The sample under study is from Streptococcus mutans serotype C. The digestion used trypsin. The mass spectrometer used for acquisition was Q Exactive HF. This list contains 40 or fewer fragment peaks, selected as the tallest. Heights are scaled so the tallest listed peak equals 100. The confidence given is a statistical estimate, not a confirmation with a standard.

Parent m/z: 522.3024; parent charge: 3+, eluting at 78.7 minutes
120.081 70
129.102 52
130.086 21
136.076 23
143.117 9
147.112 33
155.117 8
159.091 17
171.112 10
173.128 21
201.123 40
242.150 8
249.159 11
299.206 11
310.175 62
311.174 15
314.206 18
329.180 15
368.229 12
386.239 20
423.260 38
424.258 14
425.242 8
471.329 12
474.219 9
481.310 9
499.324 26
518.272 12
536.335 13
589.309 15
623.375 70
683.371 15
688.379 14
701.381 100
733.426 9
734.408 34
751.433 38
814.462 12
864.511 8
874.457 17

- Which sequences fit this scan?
  1. KVASISDLQSILYK: 0.99

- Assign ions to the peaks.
  129.102 [y1-H2O] | 130.086 [y1-NH3] | 136.076 [immonium Y] | 143.117 [VA-CO internal] | 147.112 [y1] | 171.112 [VA internal] | 173.128 [SI-CO internal] | 201.123 [SI internal] | 242.150 [LQ internal] | 299.206 [b3] | 310.175 [y2] | 314.206 [SIL internal] | 329.180 [LQS internal] | 368.229 [b4-H2O] | 386.239 [b4] | 423.260 [y3] | 471.329 [a5] | 481.310 [b5-H2O] | 499.324 [b5] | 623.375 [y5] | 683.371 [b7-H2O] | 701.381 [b7] | 733.426 [y6-H2O] | 734.408 [y6-NH3] | 751.433 [y6] | 814.462 [b8] | 864.511 [y7]
Further peaks fit a co-eluting peptide: FGINNFWVAHYAK/3 at m/z 522.93, with 518.272 [y4] | 589.309 [y5] | 688.379 [y6] | 874.457 [y7]